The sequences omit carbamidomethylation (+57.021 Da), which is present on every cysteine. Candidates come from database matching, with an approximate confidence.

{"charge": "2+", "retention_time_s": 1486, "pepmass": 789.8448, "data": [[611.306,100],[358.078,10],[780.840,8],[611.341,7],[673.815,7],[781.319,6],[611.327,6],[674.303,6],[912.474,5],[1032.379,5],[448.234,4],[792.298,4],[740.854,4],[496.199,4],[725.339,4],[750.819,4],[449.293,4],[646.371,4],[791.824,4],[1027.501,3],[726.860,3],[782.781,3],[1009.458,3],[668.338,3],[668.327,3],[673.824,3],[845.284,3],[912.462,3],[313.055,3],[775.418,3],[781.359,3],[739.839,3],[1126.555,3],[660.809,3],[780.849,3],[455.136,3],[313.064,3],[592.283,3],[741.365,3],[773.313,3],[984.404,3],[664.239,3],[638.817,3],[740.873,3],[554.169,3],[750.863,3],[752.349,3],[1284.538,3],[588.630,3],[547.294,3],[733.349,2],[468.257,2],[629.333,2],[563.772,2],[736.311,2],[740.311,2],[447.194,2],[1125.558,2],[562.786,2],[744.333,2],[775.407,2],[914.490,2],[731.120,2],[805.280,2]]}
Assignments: 358.078 [b2]; 448.234 [y4]; 455.136 [b3]; 547.294 [y5]; 562.786 [y10++]; 611.306 [y11++]; 629.333 [y6-NH3]; 646.371 [y6]; 668.327 [y12++]; 740.854 [precursor-H3PO4++]; 775.418 [y7]; 780.840 [precursor-H2O++]; 781.319 [precursor-NH3++]; 912.474 [y8]; 1027.501 [y9]; 1032.379 [b8]
Suggested sequence: Y(ph)NPPDHEVVAMAR, probability 99%
Monoisotopic mass: 1577.6698 Da | Error: +3.3 ppm | Backbone bonds with an ion: 9 of 12 | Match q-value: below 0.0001 | Observed mass: 1577.675 Da

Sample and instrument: The sample analysed here came from Homo sapiens. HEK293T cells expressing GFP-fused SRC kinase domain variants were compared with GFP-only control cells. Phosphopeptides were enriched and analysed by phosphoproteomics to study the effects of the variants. Experimental condition: strain: HEK293T; material: cell lysate; extract: TiO2 phosphopeptide enrichment. Protein cleavage by trypsin.